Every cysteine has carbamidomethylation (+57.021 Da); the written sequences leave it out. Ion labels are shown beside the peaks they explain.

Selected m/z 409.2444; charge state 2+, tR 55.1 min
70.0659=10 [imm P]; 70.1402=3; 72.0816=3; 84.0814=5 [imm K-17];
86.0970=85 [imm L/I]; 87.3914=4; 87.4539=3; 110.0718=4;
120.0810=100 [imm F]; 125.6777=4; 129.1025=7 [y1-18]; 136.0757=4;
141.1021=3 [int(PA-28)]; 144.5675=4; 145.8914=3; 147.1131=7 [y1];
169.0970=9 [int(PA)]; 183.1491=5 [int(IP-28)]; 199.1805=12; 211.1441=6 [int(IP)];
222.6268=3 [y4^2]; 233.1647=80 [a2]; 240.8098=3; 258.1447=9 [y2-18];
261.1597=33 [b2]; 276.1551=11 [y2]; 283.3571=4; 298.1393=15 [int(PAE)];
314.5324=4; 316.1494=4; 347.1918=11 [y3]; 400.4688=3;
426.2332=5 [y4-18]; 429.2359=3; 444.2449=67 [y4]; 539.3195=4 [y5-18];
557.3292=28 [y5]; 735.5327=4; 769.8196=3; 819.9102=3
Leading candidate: FIIPAEK
Assignment confidence: confident
Mods: none
Calculated monoisotopic mass: 816.4745 Da
Mass error: -0.4 ppm
Bond coverage: 5 of 6
Order not fixed by the main ion series: F1-I2

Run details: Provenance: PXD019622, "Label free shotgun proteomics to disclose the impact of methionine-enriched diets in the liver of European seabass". The sample was prepared from Dicentrarchus labrax. Sample details: material: liver; time: 85 days of feeding. Cleavage enzyme: trypsin. The instrument was Q Exactive.